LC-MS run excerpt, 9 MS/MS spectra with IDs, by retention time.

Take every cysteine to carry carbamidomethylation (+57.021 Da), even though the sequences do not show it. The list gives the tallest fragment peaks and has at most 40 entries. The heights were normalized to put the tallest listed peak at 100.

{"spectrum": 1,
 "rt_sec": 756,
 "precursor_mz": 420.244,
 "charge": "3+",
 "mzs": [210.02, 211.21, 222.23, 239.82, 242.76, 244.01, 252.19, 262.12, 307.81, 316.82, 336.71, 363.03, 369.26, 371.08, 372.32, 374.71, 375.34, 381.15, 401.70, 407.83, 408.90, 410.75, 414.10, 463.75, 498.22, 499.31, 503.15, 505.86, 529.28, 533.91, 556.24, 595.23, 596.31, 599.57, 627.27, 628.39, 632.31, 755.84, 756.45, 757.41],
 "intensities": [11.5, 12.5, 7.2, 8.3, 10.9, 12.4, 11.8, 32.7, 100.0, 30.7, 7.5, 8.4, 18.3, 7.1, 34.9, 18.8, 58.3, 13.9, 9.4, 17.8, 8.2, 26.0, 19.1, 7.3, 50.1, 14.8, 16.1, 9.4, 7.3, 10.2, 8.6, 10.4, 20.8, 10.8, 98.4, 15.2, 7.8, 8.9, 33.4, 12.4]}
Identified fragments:
| m/z | ion |
|---|---|
| 262.12 | y2 |
| 375.34 | y3 |
| 503.15 | y4 |
| 632.31 | y5 |
| 316.82 | y5^2 |
| 381.15 | y6^2 |
| 369.26 | b3 |
| 498.22 | b4 |
| 627.27 | b5 |
| 756.45 | b6 |
| 533.91 | b9-H2O^2 |
| 252.19 | b2-H2O or y4^2 |
| 628.39 | b5 13C |
| 757.41 | b6 13C |
Top hit: RLVEEEKISR
Probability correct: 99%
Matched intensity: 49% | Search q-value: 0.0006

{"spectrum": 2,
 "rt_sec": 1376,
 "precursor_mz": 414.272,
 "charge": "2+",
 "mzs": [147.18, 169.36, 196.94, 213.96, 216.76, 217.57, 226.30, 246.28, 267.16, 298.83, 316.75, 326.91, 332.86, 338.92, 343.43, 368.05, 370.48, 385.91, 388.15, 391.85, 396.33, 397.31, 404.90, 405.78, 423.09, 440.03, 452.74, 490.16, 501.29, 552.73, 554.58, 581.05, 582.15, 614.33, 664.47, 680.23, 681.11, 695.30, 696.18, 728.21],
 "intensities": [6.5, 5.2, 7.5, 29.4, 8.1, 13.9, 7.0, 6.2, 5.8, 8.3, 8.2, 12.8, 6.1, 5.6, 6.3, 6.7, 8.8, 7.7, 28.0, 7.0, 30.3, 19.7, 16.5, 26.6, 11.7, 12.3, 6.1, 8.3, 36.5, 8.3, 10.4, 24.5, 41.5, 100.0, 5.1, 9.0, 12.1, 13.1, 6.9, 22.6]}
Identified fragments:
| m/z | ion |
|---|---|
| 147.18 | y1 |
| 388.15 | y3 |
| 501.29 | y4 |
| 614.33 | y5 |
| 728.21 | y6 |
| 213.96 | b2 |
| 326.91 | b3 |
| 440.03 | b4 |
| 681.11 | b6 |
| 196.94 | b2-NH3 |
| 423.09 | b4-NH3 |
| 404.90 | prec-H2O^2 |
Top hit: VNIILQK
Probability correct: 98%
Matched intensity: 48% | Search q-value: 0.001

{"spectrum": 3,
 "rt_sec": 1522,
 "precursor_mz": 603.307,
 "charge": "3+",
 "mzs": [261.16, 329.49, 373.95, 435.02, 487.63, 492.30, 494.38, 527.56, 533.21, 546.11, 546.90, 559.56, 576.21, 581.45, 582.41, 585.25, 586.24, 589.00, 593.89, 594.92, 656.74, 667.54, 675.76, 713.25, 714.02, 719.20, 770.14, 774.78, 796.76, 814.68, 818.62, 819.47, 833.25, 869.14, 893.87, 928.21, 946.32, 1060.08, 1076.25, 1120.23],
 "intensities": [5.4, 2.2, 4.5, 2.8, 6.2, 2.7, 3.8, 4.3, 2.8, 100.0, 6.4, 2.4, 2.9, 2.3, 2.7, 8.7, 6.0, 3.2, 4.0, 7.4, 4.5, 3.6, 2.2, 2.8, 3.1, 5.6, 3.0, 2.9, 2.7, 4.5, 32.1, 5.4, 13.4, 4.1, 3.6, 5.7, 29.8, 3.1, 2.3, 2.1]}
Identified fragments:
| m/z | ion |
|---|---|
| 261.16 | y2 |
| 527.56 | y9^2 |
| 585.25 | y10^2 |
| 713.25 | y12^2 |
| 770.14 | y13^2 |
| 818.62 | y14^2 |
| 546.11 | y14^3 |
Top hit: ATPIQEDAIPHLM(+15.99)NNK
Probability correct: 90%
Matched intensity: 49% | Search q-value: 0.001

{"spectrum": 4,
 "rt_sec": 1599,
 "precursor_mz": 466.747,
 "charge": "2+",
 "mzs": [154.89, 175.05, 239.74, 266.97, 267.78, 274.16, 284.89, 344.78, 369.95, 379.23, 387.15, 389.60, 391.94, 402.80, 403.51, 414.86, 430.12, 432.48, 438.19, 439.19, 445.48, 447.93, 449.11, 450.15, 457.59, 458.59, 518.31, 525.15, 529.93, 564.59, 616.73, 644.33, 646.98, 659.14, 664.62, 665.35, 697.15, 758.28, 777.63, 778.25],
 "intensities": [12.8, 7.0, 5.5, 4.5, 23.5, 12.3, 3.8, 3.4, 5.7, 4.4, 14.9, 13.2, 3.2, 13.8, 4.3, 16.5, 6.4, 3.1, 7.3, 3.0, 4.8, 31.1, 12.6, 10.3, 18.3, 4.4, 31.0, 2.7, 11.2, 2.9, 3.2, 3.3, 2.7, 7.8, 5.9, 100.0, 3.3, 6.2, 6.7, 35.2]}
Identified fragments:
| m/z | ion |
|---|---|
| 175.05 | y1 |
| 274.16 | y2 |
| 402.80 | y3 |
| 518.31 | y4 |
| 665.35 | y5 |
| 778.25 | y6 |
| 389.60 | y6^2 |
| 438.19 | y7^2 |
| 154.89 | b2 |
| 267.78 | b3 |
| 414.86 | b4 |
| 529.93 | b5 |
| 659.14 | b6 |
| 758.28 | b7 |
| 387.15 | a4 |
| 457.59 | prec-H2O^2 |
Top hit: GPIFDEVR
Probability correct: 99%
Matched intensity: 70% | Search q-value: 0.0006

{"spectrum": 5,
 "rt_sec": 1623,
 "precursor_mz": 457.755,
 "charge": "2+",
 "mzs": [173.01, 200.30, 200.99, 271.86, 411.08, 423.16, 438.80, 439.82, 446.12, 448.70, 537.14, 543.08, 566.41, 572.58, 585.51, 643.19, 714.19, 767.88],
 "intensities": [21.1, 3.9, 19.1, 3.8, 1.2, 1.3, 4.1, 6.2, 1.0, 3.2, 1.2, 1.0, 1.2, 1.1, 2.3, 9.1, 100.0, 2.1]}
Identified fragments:
| m/z | ion |
|---|---|
| 423.16 | y3 |
| 643.19 | y5 |
| 714.19 | y6 |
| 200.99 | b2 |
| 173.01 | a2 |
| 448.70 | prec-H2O^2 |
Top hit: SIAGYYLK
Probability correct: 90%
Matched intensity: 84% | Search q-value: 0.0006

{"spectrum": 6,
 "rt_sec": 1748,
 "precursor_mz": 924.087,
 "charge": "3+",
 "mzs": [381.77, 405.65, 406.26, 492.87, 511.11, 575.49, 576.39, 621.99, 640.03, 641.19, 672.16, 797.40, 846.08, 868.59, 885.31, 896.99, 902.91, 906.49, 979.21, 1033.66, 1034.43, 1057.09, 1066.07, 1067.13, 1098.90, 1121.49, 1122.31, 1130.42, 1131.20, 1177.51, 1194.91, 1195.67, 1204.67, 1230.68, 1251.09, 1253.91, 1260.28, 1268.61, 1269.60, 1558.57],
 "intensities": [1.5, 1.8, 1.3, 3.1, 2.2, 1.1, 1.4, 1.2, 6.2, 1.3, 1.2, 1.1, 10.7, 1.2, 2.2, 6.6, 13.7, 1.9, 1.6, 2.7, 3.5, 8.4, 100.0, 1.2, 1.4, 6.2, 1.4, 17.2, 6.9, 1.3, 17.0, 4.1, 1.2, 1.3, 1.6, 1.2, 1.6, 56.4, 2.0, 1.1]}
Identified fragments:
| m/z | ion |
|---|---|
| 1066.07 | y18^2 |
| 1130.42 | y19^2 |
| 1194.91 | y20^2 |
| 1268.61 | y21^2 |
| 511.11 | b4 |
| 640.03 | b5 |
| 1033.66 | b17^2 |
| 1057.09 | y18-H2O^2 |
| 1121.49 | y19-H2O^2 |
| 492.87 | b4-H2O |
| 846.08 | y14^2 or y21^3 |
| 641.19 | b5 13C |
Top hit: SM(+15.99)FEEPNQTM(+15.99)AEQIAYYEAKETK
Probability correct: 90%
Matched intensity: 77% | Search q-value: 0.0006

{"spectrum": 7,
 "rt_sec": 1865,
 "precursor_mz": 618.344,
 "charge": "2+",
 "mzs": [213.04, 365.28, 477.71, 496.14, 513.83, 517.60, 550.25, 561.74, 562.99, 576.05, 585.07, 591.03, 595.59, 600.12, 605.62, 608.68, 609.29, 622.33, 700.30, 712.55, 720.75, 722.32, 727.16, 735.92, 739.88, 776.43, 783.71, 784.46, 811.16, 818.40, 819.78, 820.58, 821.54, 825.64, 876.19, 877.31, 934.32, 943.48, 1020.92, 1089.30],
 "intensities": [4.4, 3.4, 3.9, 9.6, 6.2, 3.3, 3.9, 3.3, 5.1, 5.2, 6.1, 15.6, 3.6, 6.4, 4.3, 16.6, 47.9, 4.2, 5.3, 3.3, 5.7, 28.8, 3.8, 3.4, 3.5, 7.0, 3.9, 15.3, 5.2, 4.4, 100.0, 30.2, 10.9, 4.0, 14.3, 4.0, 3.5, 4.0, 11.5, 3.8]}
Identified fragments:
| m/z | ion |
|---|---|
| 722.32 | y6 |
| 496.14 | b5-H2O |
Top hit: TLSIVLPAM(+15.99)M(+15.99)K
Probability correct: 99%
Matched intensity: 9% | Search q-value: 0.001

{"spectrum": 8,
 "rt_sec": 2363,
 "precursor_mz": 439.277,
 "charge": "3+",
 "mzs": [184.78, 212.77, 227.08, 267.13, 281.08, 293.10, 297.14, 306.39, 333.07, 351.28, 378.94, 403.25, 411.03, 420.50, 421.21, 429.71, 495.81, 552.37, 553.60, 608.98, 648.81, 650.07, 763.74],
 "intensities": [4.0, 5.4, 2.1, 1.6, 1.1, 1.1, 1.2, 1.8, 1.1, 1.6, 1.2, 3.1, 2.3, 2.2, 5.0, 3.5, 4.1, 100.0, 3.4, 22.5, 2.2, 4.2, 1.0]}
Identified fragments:
| m/z | ion |
|---|---|
| 403.25 | y6^2 |
| 495.81 | y8^2 |
| 552.37 | y9^2 |
| 608.98 | y10^2 |
| 429.71 | y7-H2O^2 |
Top hit: VLLNAFLIERK
Probability correct: 90%
Matched intensity: 76% | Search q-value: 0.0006

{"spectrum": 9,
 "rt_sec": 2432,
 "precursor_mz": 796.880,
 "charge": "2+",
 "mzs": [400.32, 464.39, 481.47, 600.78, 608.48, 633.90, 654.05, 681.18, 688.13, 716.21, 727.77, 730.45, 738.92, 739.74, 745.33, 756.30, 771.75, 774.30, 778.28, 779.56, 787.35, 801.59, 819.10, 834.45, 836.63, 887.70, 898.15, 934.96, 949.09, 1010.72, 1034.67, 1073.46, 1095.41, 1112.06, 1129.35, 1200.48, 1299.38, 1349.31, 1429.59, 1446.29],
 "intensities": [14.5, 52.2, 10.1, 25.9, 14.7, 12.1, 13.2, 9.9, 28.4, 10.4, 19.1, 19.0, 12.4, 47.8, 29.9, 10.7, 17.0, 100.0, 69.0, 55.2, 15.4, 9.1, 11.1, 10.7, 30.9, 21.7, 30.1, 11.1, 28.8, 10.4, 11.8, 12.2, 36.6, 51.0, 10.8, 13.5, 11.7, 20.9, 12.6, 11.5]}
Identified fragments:
| m/z | ion |
|---|---|
| 464.39 | y4 |
| 774.30 | y6 |
| 887.70 | y7 |
| 1034.67 | y8 |
| 739.74 | y12^2 |
| 1129.35 | b9 |
| 1299.38 | b11 |
| 1429.59 | b12-NH3 |
Top hit: NENNSFLFYGLM(+15.99)K
Probability correct: 99%
Matched intensity: 28% | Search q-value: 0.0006

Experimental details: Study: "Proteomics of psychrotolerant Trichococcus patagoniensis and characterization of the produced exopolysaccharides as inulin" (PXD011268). The biological source of the sample is Trichococcus patagoniensis. Conditions of this sample: strain: DSM 18806T; material: cells; treatment: growth at 0 °C; extract: French press lysate, in-gel tryptic digest; fraction: gel slice c. Enzyme: trypsin. Instrument used: LTQ Orbitrap. Fragmentation used: CID. Expect fragment mass errors of up to 0.5 m/z.